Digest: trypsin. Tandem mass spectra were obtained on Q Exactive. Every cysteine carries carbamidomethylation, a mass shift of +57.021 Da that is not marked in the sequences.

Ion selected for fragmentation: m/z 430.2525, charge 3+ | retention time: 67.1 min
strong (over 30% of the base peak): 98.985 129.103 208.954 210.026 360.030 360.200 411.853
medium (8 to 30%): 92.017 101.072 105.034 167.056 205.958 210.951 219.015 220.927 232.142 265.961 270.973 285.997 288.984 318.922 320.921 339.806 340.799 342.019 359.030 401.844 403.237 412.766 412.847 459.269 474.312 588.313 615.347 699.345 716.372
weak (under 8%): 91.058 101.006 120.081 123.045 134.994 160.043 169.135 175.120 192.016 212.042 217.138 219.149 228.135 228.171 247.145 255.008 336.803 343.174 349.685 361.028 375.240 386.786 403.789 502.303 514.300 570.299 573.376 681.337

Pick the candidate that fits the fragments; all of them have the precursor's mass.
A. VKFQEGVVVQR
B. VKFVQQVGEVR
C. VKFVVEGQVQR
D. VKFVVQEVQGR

D fits best. Matched b and y ions by option: 3 for A, 5 for B, 6 for C and 10 for D.

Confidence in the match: 99%
Fragment ions: 175.120 -> y1 | 232.142 -> y2 | 360.200 -> y3 | 459.269 -> y4 | 588.313 -> y5 | 716.372 -> y6 | 228.171 -> b2 | 375.240 -> b3 | 474.312 -> b4 | 573.376 -> b5 | 343.174 -> y3-NH3 | 570.299 -> y5-H2O | 699.345 -> y6-NH3 | 349.685 -> y6-H2O^2+ | 101.072 -> imm(Q) | 120.081 -> imm(F)